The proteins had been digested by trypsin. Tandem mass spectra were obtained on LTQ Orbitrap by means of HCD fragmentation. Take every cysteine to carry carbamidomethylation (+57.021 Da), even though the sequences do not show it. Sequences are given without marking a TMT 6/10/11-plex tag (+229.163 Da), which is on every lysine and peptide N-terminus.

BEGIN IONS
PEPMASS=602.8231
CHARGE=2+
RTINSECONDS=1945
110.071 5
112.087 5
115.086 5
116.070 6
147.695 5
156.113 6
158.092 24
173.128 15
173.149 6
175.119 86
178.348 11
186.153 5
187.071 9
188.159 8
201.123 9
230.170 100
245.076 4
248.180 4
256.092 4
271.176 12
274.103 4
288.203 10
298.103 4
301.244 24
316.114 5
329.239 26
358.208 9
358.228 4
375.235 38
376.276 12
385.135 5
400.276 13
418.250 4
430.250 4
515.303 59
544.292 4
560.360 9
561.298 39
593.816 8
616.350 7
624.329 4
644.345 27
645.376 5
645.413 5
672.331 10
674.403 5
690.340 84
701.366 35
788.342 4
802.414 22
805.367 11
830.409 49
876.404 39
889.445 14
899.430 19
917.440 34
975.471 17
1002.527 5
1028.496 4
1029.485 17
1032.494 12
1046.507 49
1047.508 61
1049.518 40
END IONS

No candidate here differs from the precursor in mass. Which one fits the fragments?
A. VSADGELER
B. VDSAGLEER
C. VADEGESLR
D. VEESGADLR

Option: C; peptide: VADEGESLR. Matched b and y ions per candidate: 3 for A, 3 for B, 14 for C and 6 for D.

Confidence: 0.99
Ion assignments: [(230.170, "tag ion"), (175.119, "y1"), (690.340, "y6"), (515.303, "b3"), (830.409, "b6"), (876.404, "y8"), (561.298, "y5"), (375.235, "y3"), (701.366, "b5"), (917.440, "b7"), (644.345, "b4"), (329.239, "b1"), (301.244, "a1"), (158.092, "y1-NH3"), (802.414, "a6"), (899.430, "b7-H2O"), (173.128, "internal SL-CO"), (889.445, "a7"), (400.276, "b2"), (271.176, "y2-NH3"), (805.367, "y7"), (672.331, "y6-H2O"), (288.203, "y2"), (201.123, "internal SL"), (187.071, "internal AD"), (358.208, "y3-NH3"), (593.816, "precursor-H2O++"), (616.350, "a4"), (112.087, "immonium R-NH3"), (316.114, "internal ADE"), (256.092, "internal GES-H2O"), (274.103, "internal GES"), (788.342, "y7-NH3"), (245.076, "internal DE"), (298.103, "internal ADE-H2O")]